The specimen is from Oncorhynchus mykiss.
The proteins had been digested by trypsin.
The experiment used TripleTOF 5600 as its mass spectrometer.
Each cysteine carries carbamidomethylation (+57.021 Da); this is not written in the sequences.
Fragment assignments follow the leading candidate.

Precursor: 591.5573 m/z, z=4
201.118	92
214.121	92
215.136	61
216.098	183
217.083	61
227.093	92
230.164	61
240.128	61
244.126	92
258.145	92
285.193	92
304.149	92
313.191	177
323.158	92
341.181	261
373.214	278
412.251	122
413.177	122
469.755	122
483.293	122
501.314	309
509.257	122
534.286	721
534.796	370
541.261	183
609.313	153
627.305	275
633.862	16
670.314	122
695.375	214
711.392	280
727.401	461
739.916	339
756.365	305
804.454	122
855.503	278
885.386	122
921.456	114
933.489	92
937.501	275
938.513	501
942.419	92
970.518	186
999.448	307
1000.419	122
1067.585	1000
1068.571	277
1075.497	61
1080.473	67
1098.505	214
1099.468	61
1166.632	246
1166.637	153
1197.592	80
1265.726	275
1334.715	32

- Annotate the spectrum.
  373.21 (y3+ +PEK), 727.40 (y6+ +PEK), 855.50 (y7+ +K), 970.52 (y8+ +D), 1067.59 (y9+ +P), 534.29 (y9++), 1166.64 (y10+ +V), 1265.73 (y11+ +V), 711.39 (y13++ +GV), 739.92 (y14++ +G), 933.49 (y17++ +EEE), 216.10 (b2+ +NT), 627.31 (b6+), 756.37 (b7+ +E), 885.39 (b8+ +E), 942.42 (b9+ +G), 999.45 (b10+ +G), 1098.51 (b11+ +V), 1197.59 (b12+ +V), 258.15 (y2-H2O+), 483.29 (y4-H2O+), 214.12 (int GGV), 341.18 (int PDK), 695.38 (int PDKPEK)

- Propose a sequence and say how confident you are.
  NTKGPEEEGGVVVPDKPEKPEK, secure, 99%

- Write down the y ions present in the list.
  y3, y6, y7, y8, y9, y10, y11, y13, y14 and y17.